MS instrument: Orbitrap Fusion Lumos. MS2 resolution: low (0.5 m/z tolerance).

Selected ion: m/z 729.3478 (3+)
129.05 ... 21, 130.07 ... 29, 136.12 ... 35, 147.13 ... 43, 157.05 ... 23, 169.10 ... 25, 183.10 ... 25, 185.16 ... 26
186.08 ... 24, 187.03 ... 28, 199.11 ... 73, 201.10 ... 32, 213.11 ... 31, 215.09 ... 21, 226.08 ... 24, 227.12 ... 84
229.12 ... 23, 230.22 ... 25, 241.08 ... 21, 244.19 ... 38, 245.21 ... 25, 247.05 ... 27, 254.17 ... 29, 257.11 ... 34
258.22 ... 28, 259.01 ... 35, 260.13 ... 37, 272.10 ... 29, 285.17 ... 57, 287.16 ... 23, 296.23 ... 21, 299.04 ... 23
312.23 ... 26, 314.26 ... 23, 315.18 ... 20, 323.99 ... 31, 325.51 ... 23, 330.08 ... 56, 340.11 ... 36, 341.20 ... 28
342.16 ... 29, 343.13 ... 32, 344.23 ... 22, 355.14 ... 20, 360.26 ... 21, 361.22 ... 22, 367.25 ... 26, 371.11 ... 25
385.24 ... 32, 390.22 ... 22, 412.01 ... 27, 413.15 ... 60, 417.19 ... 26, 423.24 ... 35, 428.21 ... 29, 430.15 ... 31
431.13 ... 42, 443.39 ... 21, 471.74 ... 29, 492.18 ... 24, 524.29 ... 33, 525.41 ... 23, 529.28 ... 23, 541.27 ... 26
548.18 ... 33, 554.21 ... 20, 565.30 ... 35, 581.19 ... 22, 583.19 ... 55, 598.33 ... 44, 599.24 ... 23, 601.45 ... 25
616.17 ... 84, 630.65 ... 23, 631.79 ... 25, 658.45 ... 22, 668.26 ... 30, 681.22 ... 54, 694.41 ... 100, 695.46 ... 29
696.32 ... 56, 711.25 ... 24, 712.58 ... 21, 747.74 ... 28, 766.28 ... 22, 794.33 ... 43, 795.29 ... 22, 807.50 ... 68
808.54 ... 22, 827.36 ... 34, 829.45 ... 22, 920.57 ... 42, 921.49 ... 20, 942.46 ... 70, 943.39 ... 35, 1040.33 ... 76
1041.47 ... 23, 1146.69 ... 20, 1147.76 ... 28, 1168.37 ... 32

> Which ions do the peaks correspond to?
{"130.07": "y(1)-NH3", "136.12": "imm. Y", "147.13": "y(1)", "257.11": "a(2)", "260.13": "y(2)", "285.17": "b(2)", "314.26": "a(3)", "342.16": "b(3)", "423.24": "y(3)", "471.74": "b(9)-H3PO4++", "524.29": "y(4)", "548.18": "b(5)-H2O", "583.19": "b(6)-H3PO4", "681.22": "b(6)", "694.41": "y(6)", "695.46": "y(6) M+1", "766.28": "a(7) or b(14)-H2O++", "794.33": "b(7)", "795.29": "b(7) M+1", "807.50": "y(7)", "808.54": "y(7) M+1", "827.36": "b(8)-H3PO4", "920.57": "y(8)", "921.49": "y(8) M+1", "1040.33": "b(9)", "1041.47": "b(9) M+1", "1146.69": "y(10)"}

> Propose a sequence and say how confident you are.
- HFGS(+79.97)GDLMDPELLGLTYIK: 99%

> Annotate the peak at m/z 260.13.
Assignment for m/z 260.13: y(2), i.e. the last 2 residues (IK), charge 1+.

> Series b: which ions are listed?
b2, b3, b6, b7 and b9.

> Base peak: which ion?
Ion y(6) is the peak at m/z 694.41: the last 6 residues (GLTYIK), charge 1+.